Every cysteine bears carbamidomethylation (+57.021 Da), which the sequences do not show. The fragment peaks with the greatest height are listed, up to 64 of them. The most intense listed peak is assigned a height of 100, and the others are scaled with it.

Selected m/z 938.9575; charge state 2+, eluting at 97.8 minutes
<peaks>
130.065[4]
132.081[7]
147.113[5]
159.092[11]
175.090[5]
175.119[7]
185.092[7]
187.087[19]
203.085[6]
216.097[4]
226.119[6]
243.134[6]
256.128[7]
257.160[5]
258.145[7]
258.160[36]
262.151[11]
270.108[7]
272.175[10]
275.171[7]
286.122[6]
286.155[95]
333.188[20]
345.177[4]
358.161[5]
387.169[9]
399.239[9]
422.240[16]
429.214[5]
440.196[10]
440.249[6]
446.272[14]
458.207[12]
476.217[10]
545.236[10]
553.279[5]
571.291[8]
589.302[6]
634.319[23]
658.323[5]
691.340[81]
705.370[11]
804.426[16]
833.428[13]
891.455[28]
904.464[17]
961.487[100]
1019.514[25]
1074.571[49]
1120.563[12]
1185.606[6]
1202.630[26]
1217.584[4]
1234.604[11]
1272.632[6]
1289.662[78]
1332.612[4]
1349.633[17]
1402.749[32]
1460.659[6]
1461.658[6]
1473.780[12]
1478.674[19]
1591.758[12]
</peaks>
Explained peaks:
y1	147.113
y2	275.171
y3	422.240
y5	634.319
y6	691.340
y7	804.426
y8	891.455
y10	1019.514
y11	1120.563
y12	1234.604
y13	1349.633
y14	1478.674
y15	1591.758
b2	286.155
b3	399.239
y2-H2O	257.160
y2-NH3	258.145
y12-NH3	1217.584
y13-NH3	1332.612
y14-H2O	1460.659
y14-NH3	1461.658
a2	258.160
internal NT	216.097
internal IE	243.134
internal GPD	270.108
internal IED	358.161
internal WIE	429.214
Imm-W	159.092
Ranked matches:
1. VWIEDNTGASIGPDFQK (confidence 99%)
PTMs: none
Monoisotopic mass: 1875.9003 Da
Intensity explained: 46%
Species: Dicentrarchus labrax
Order not fixed by the main ion series: V1-W2, G8-A9, P13-D14

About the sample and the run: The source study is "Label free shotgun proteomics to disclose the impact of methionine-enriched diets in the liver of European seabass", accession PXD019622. The sample analysed here came from Dicentrarchus labrax. Sample details: material: liver; time: 85 days of feeding. The sample was digested using trypsin. Data acquired on Q Exactive.